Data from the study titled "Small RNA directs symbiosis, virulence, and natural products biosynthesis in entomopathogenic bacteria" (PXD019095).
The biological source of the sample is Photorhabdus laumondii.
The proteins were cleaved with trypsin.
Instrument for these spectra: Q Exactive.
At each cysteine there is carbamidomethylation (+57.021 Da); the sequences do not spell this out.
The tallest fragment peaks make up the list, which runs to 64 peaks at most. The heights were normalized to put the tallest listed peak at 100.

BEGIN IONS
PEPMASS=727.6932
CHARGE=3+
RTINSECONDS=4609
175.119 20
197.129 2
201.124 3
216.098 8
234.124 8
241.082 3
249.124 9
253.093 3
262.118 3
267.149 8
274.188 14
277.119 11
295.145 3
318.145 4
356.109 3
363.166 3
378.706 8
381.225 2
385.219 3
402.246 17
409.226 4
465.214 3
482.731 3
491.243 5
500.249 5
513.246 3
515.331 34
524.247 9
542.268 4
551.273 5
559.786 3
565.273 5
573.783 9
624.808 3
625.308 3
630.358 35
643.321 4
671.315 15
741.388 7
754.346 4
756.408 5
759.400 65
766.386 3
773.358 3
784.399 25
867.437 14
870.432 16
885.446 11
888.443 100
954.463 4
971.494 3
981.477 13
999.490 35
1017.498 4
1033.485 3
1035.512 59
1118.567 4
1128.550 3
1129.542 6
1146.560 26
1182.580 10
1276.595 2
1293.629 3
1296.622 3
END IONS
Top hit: GTLHDFLTNFFEEDLQVR
Match probability: 0.99
Other contenders: -
Formula: C99H145N25O31
Calculated monoisotopic mass: 2180.0538 Da
Mass error: +1.8 ppm
Backbone bonds with an ion: 13 of 17
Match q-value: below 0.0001
Taxon: Photorhabdus laumondii
Observed mass: 2180.058 Da
Fragment matches: 175.119: y1; 216.098: int TN; 234.124: int NF-CO; 249.124: int FE-CO; 253.093: int HD; 262.118: int NF; 267.149: int FF-CO; 274.188: y2; 277.119: int FE; 295.145: int FF; 363.166: int TNF; 385.219: y3-NH3; 402.246: y3; 491.243: b9-H2O++; 500.249: b9++; 513.246: int LHDF; 515.331: y4; 524.247: b5; 565.273: b10-NH3++; 573.783: b10++; 630.358: y5; 643.321: a6; 671.315: b6; 741.388: y6-H2O; 756.408: a7; 759.400: y6; 766.386: b7-H2O; 784.399: b7; 867.437: b8-H2O; 870.432: y7-H2O; 885.446: b8; 888.443: y7; 971.494: a9; 981.477: b9-H2O; 999.490: b9; 1017.498: y8-H2O; 1035.512: y8; 1118.567: a10; 1128.550: b10-H2O; 1129.542: b10-NH3; 1146.560: b10; 1182.580: y9; 1276.595: b11-NH3; 1293.629: b11; 1296.622: y10